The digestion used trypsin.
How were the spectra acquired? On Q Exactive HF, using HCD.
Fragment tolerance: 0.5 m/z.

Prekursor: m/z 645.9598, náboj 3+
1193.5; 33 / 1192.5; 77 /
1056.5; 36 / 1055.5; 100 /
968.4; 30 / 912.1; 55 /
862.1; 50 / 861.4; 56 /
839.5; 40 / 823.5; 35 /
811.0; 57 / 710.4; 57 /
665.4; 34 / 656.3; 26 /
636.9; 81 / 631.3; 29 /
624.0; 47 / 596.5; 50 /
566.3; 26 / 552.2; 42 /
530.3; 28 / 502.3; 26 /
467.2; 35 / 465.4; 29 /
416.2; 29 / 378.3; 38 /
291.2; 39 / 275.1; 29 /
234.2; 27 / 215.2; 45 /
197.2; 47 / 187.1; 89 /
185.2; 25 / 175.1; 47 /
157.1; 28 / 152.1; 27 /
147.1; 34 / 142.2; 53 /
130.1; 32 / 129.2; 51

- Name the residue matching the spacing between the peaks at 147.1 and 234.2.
  The gap is 87.1, which matches serine (S), residue mass 87.0.

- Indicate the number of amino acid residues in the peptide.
  19 residues.

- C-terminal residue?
  Lysine, i.e. K.

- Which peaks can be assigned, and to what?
  * 147.1 = y1
* 187.1 = a2
* 197.2 = b2-H2O
* 215.2 = b2
* 234.2 = y2
* 291.2 = y3
* 378.3 = y4
* 465.4 = y5
* 552.2 = y6
* 656.3 = y13-H2O^2
* 665.4 = y13^2
* 710.4 = y8
* 811.0 = y16^2
* 823.5 = b16^2
* 839.5 = y9
* 861.4 = y17^2
* 912.1 = y18^2
* 968.4 = y10
* 1055.5 = y11
* 1056.5 = y11 isotope
* 1192.5 = y12
* 1193.5 = y12 isotope

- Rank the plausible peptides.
  LTTSGFHHSEEGTSSSGSK - almost certain

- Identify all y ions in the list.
  y1, y2, y3, y4, y5, y6, y8, y9, y10, y11, y12, y13, y16, y17 and y18.

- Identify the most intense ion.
  m/z 1055.5: y11, the last 11 residues (SEEGTSSSGSK), charge 1+.